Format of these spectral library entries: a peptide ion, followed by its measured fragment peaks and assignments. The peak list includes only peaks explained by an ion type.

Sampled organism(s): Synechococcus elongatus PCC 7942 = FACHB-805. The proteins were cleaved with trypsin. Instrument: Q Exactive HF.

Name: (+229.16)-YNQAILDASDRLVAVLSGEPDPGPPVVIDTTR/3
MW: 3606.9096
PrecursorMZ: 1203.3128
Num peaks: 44
112.0874 3 immonium R-NH3
136.0758 3 immonium Y
155.0816 3 internal-PG
158.0927 3 y1-NH3
175.1190 19 y1
213.0871 3 internal-PD
230.1703 32 cleaved tag
294.1814 4 internal-PPV
365.2383 6 a1
377.2143 32 y3
393.2331 11 b1
448.2549 3 internal-PGPPV
492.2430 3 y4
499.2880 5 y9 2+
507.2771 8 b2
547.3243 5 internal-PGPPVV
576.3243 3 y11 2+
607.3406 4 a3
635.3347 11 b3
678.3777 3 a4
704.3944 3 y6
706.3718 14 b4
819.4563 11 b5
844.9628 3 b13 2+
845.4636 3 b13 2+ isotope
880.4810 6 b14 2+
900.5170 3 y8
930.0166 5 b15 2+
932.5406 7 b6
986.5570 3 b16 2+
987.0585 5 b16 2+ isotope
997.5693 5 y9
1047.5670 15 b7
1123.1061 9 b19 2+
1123.6068 13 b19 2+ isotope
1134.6222 4 y11-NH3
1151.6422 100 y11
1220.6390 4 b21-NH3 2+
1229.1448 16 b21 2+
1229.6464 41 b21 2+ isotope
1281.1851 3 y25 2+
1281.6829 7 y25 2+ isotope
1320.6659 4 b10
1363.7196 5 y13
Conf.: 99%

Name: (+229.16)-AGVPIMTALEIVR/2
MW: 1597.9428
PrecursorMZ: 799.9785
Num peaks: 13
112.0874 6 immonium R-NH3
158.0926 11 y1-NH3
175.1192 54 y1
230.1704 100 cleaved tag
273.2124 12 a1
301.2074 15 b1
330.2337 5 a2
358.2289 46 b2
387.2717 8 y3
429.3025 32 a3
457.2973 32 b3
667.4341 10 b5
1142.6609 24 y10
Conf.: 99%

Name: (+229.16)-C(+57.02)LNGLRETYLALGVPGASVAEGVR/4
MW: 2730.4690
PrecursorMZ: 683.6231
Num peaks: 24
136.0759 58 immonium Y
155.0816 32 internal-PG
158.0926 12 y1-NH3
171.1129 6 internal-GL
175.1192 58 y1
226.1188 18 internal-PGA
230.1704 100 cleaved tag
258.1088 9 internal-AEG
313.1506 9 internal-PGAS
331.2087 20 y3
460.2515 7 y4
471.7541 19 y10 2+
531.2896 25 y5
587.3164 7 b8 2+
630.3532 10 y6
668.8484 31 b9 2+
717.3904 17 y7
725.3900 52 b10 2+
760.9086 76 b11 2+
788.4269 14 y8
817.4510 21 b12 2+
845.4481 40 y9
845.9617 60 b13 2+
942.5009 75 y10
Conf.: 98%

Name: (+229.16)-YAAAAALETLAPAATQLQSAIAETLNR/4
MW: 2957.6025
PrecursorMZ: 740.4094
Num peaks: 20
136.0758 23 immonium Y
158.0924 9 y1-NH3
175.1190 41 y1
230.1702 42 cleaved tag
240.1342 25 internal-APA
469.2399 11 internal-PAATQ
503.2933 16 y4
606.3453 25 b4
632.3359 14 y5
677.3801 59 b5
703.3734 32 y6
748.4189 100 b6
816.4568 22 y7
861.5037 24 b7
887.4952 13 y8
974.5267 25 y9
990.5461 10 b8
1073.5828 12 b9-H2O
1102.5836 18 y10
1215.6702 12 y11
Conf.: 99%

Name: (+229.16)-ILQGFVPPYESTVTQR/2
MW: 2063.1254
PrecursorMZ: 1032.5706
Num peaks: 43
112.0874 4 immonium R-NH3
120.0812 10 immonium F
136.0760 14 immonium Y
158.0927 6 y1-NH3
175.1192 28 y1
186.0877 3 internal-QG
230.1138 4 internal-TQ
230.1705 100 cleaved tag
233.1286 4 internal-PY-CO
242.1500 4 internal-LQ
261.1238 3 internal-PY
303.1793 3 y2
315.2597 40 a1
343.2546 57 b1
358.1766 4 internal-PPY
387.1996 3 y3-NH3
390.1664 4 internal-PYE
404.2257 4 y3
428.3439 5 a2
456.3387 32 b2
487.2192 12 internal-PPYE
556.4029 5 a3
574.2518 4 internal-PPYES
584.3974 21 b3
641.4188 28 b4
691.3737 13 y6
760.4924 26 a5
788.4873 45 b5
859.5615 9 a6
887.5560 29 b6
1080.5325 6 y9
1159.5748 4 y10-H2O
1160.5643 9 y10-NH3
1177.5859 44 y10
1276.6560 6 y11
1423.7240 3 y12
1424.7261 4 y12 isotope
1480.7456 8 y13
1481.7482 12 y13 isotope
1591.7844 4 y14-NH3
1608.8040 4 y14
1609.8049 7 y14 isotope
1721.8885 6 y15
Conf.: 99%

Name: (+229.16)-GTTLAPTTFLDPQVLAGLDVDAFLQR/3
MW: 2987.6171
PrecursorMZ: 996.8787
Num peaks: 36
120.0811 30 immonium F
175.1191 28 y1
181.0973 6 internal-PT-H2O
198.1238 10 internal-PQ-CO
199.1078 6 internal-PT
226.1187 74 internal-PQ
230.1703 40 cleaved tag
286.1395 7 internal-GLD
286.1512 6 y2-NH3
325.1870 43 internal-PQV
341.1454 9 internal-DPQ
416.2615 7 y3
440.2137 6 internal-DPQV
489.2871 16 b3
563.3287 6 y4
574.3755 7 a4
602.3712 39 b4
634.3672 42 y5
645.4146 7 a5
673.4082 100 b5
675.3348 9 internal-PTTFLD
749.3925 7 y6
848.4624 23 y7
871.5102 9 b7
954.5449 11 b8-H2O
963.4898 14 y8
972.5565 11 b8
1076.5732 6 y9
1119.6257 11 b9
1133.5955 39 y10
1204.6318 23 y11
1232.7092 10 b10
1317.7170 20 y12
1347.7366 41 b11
1416.7841 10 y13
1641.8948 8 y15
Conf.: 99%